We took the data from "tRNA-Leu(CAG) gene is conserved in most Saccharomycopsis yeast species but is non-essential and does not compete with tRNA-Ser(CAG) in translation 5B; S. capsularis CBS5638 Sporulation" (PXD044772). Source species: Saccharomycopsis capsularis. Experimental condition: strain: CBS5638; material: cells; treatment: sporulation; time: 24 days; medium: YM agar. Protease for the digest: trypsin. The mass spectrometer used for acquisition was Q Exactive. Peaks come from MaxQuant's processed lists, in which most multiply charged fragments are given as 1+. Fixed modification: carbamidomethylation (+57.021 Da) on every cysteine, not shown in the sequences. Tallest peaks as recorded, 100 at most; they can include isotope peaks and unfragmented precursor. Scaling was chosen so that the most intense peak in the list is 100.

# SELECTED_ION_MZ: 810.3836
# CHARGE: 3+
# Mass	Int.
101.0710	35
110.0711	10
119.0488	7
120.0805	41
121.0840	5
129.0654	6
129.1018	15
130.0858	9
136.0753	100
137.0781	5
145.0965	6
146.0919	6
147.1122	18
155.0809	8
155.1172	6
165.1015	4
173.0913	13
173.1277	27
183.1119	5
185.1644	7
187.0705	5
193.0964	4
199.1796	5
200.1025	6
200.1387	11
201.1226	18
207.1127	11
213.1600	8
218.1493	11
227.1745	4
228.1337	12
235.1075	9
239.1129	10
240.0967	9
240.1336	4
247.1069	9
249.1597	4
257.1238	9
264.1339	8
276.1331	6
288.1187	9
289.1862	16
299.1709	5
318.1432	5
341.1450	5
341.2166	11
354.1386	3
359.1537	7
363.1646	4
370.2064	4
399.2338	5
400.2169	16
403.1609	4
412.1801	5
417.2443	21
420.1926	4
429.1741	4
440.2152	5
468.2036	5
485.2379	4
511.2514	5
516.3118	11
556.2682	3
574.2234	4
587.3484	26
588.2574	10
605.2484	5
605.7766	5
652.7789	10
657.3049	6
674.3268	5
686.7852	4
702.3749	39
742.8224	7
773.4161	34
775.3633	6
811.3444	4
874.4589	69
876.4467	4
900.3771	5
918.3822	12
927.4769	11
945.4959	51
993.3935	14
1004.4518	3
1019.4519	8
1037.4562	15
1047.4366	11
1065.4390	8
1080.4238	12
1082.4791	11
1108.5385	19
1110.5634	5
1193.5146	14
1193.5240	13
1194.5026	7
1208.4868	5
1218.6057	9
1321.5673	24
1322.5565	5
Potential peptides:
1. LSGYTHDGSFQQYATADAVQAAK	99%
Mods: none
Elemental formula: C106H157N29O37
Monoisotopic mass: 2428.1295 Da
Matched intensity: 71%
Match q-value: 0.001
Peak identities:
101.0710	imm Q
110.0711	imm H
120.0805	imm F
121.0840	imm F isotope
129.1018	y1-H2O
130.0858	y1-NH3
136.0753	imm Y
137.0781	imm Y isotope
145.0965	y3++
147.1122	y1
155.0809	internal-AT-H2O
173.0913	internal-AT
173.1277	a2
183.1119	b2-H2O
187.0705	internal-AD
200.1025	internal-QA
200.1387	y2-H2O
201.1226	b2
207.1127	internal-SF-CO
218.1493	y2
228.1337	internal-VQ
235.1075	internal-SF
239.1129	internal-TH
240.1336	b3-H2O
257.1238	internal-QQ
276.1331	internal-FQ
288.1187	internal-TAD
289.1862	y3
299.1709	internal-AVQ
354.1386	internal-THD
359.1537	internal-ATAD
363.1646	internal-SFQ
370.2064	internal-AVQA
399.2338	y4-H2O
400.2169	y4-NH3
417.2443	y4
516.3118	y5
587.3484	y6
588.2574	b11-H2O++
652.7789	b12-NH3++
674.3268	y13-NH3++
702.3749	y7
742.8224	b13++
773.4161	y8
874.4589	y9
900.3771	b9-H2O
927.4769	y10-H2O
945.4959	y10
1193.5240	b11
1218.6057	y12-H2O
1321.5673	b12